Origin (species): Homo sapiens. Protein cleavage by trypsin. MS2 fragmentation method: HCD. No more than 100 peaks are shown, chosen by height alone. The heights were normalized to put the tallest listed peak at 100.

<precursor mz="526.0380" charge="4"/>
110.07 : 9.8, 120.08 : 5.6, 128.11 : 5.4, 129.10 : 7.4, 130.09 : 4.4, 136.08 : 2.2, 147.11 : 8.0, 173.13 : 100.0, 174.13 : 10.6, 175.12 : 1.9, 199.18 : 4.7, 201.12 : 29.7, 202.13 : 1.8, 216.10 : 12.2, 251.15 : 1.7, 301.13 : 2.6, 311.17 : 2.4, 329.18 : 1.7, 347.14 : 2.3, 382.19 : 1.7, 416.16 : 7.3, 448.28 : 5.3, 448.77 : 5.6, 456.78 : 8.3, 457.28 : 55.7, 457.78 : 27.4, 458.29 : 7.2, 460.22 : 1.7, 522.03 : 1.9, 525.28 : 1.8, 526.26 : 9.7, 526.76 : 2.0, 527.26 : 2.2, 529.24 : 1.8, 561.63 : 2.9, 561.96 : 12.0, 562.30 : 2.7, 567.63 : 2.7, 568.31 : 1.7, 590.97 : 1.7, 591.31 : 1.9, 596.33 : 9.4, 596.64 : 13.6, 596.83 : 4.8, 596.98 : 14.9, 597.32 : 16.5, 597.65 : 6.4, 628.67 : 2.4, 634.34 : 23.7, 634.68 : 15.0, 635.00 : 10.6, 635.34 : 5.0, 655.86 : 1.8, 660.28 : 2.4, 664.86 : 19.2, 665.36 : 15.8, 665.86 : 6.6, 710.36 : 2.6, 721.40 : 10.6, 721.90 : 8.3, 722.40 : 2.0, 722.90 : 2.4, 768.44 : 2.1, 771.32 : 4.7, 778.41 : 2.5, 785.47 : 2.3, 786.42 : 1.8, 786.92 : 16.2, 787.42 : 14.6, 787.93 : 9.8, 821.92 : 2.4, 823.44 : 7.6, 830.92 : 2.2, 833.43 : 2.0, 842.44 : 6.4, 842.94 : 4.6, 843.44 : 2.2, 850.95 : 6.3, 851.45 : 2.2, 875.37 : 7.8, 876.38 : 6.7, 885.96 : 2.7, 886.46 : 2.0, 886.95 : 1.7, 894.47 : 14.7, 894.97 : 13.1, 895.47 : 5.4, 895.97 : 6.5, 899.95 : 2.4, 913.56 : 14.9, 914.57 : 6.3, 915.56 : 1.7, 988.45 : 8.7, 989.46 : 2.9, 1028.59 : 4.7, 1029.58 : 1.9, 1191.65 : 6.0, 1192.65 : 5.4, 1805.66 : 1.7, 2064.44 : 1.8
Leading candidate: SLLSQMLHYDPNKRISAK 99%
Mods: none
Formula: C92H153N27O27S
Precursor error: +3.8 ppm
Explained intensity: 82%
Bond coverage: 12 of 17
Measured neutral mass: 2100.123 Da
Peaks accounted for: 110.07 (imm H), 129.10 (y1-H2O), 130.09 (y1-NH3), 136.08 (imm Y), 147.11 (y1), 173.13 (a2), 174.13 (a2 iso1), 201.12 (b2), 202.13 (b2 iso1), 216.10 (int SQ), 251.15 (int LH), 301.13 (int HY), 311.17 (int LSQ-H2O), 329.18 (int LSQ), 347.14 (int SQM), 382.19 (int MLH), 416.16 (int HYD), 448.28 (y8-H2O^2), 448.77 (y8-NH3^2), 457.28 (y8^2), 457.78 (y8^2 iso1), 458.29 (y8^2 iso2), 460.22 (int LSQM), 529.24 (int LHYD), 561.96 (b14^3), 562.30 (b14^3 iso1), 567.63 (y14^3), 596.33 (y10^2), 596.64 (y15^3), 596.83 (y10^2 iso1), 596.98 (y15^3 iso1), 597.32 (y15^3 iso2), 597.65 (y15^3 iso3), 628.67 (b16^3), 634.34 (y16^3), 634.68 (y16^3 iso1), 664.86 (y11^2), 665.36 (y11^2 iso1), 721.40 (y12^2), 721.90 (y12^2 iso1), 722.40 (y12^2 iso2), 722.90 (y12^2 iso3), 778.41 (y13-NH3^2), 786.92 (y13^2), 787.42 (y13^2 iso1), 787.93 (y13^2 iso2), 833.43 (b14-H2O^2), 842.44 (b14^2), 842.94 (b14^2 iso1), 843.44 (b14^2 iso2), 850.95 (y14^2), 851.45 (y14^2 iso1), 885.96 (y15-NH3^2), 886.46 (y15-NH3^2 iso1), 894.47 (y15^2), 894.97 (y15^2 iso1), 895.47 (y15^2 iso2), 895.97 (y15^2 iso3), 913.56 (y8), 914.57 (y8 iso1), 915.56 (y8 iso2), 1028.59 (y9), 1191.65 (y10), 1192.65 (y10 iso1)